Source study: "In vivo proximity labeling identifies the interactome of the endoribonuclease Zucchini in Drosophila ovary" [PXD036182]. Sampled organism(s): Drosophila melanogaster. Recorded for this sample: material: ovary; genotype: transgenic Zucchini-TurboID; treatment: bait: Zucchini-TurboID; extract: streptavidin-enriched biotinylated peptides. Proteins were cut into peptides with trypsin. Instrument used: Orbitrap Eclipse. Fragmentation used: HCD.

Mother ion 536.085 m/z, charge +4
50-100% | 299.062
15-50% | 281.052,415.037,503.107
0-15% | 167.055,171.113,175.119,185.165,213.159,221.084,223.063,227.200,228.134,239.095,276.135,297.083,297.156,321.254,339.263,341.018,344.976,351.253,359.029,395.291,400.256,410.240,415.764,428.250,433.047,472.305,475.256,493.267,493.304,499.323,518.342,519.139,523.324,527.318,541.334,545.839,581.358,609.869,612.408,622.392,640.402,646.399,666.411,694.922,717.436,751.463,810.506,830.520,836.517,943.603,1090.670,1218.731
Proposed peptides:
1) LVSGLGLLGIGAFLLAQSKKR	99%
Elemental formula: C99H173N27O25
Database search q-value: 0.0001
Protein match: GEO09656p1 (Dmel\CG31360, Q8MZ28)
Position in protein: 24-44
Taxon: Drosophila melanogaster
Interpreted peaks: y1 at 175.119 | y4 at 518.342 | y5 at 646.399 | y6 at 717.436 | y7 at 830.520 | y7^2+ at 415.764 | y8 at 943.603 | y8^2+ at 472.305 | y9 at 1090.670 | y9^2+ at 545.839 | y10^2+ at 581.358 | y11 at 1218.731 | y11^2+ at 609.869 | y12^2+ at 666.411 | y13^2+ at 694.922 | y14^2+ at 751.463 | y16^2+ at 836.517 | b2 at 213.159 | b6 at 527.318 | b7 at 640.402 | b9 at 810.506 | b7-18 at 622.392 | a2 at 185.165 | a6 at 499.323 | a7 at 612.408